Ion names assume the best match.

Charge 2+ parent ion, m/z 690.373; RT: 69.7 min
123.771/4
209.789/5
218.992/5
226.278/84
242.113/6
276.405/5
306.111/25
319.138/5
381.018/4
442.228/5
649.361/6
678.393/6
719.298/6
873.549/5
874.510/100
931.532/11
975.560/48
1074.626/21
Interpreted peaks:
| m/z | ion |
|---|---|
| 678.393 | y(5) |
| 874.510 | y(7) |
| 975.560 | y(8) |
| 1074.626 | y(9) |
| 306.111 | b(3) |
| 242.113 | b(3)-CH4SO |
| 442.228 | b(5)-CH4SO |
Peptide: TGM(ox)VTPVQVYLR
P(correct): 90%
PTMs: oxidation on M3
Monoisotopic mass: 1378.7279 Da
Intensity explained: 60%
Bond coverage: 4 of 11
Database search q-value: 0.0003

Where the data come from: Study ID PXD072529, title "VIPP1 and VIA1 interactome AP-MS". Species listed for the study: Synechocystis sp. PCC 6803 and Chlamydomonas reinhardtii. The sample: extract: co-immunoprecipitation eluate, in-gel trypsin digest. Proteins were subjected to digestion with trypsin. Precursors were fragmented using HCD.